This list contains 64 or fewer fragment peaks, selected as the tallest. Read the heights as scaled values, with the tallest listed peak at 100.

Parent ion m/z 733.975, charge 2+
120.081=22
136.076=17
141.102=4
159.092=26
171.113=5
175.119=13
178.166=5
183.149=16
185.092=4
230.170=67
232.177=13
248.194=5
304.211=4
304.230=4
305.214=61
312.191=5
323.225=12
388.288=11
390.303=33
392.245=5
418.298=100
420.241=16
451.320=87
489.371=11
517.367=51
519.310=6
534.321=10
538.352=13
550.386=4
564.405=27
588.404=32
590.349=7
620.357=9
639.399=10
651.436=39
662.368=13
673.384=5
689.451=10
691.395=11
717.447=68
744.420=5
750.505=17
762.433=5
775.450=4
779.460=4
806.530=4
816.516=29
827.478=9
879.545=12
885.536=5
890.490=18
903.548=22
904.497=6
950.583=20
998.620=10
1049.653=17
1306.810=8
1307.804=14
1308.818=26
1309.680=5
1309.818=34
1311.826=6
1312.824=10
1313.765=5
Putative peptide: (tmtpro)-LVAEVSLK(tmtpro) (0.99)
Chemical formula: C55[13C]14H121N11[15N]4O18 | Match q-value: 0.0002 | Protein: Protein-glutamine gamma-glutamyltransferase 2 (Tgm2, P21981) | Residues: 602-609 | Observed mass: 1465.935 Da | Order not fixed by the main ion series: none
Peak assignments: [(171.113, "VA internal"), (305.214, "intact tag"), (390.303, "a1"), (418.298, "b1"), (451.320, "y1"), (489.371, "a2"), (517.367, "b2"), (564.405, "y2"), (588.404, "b3"), (651.436, "y3"), (689.451, "a4"), (717.447, "b4"), (750.505, "y4"), (816.516, "b5"), (879.545, "y5"), (885.536, "b6-H2O"), (903.548, "b6"), (950.583, "y6"), (998.620, "b7-H2O"), (1049.653, "y7")]

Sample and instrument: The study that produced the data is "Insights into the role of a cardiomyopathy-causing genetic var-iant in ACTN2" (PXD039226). The sample comes from Mus musculus. Sample details: strain: C57BL/6J; material: embryonic heart ventricle; time: embryonic day 15.5; multiplexed genotypes: wild type and homozygous Actn2 p.Met228Thr (6 each). Enzymatic digestion was performed using trypsin. The instrument was Q Exactive HF.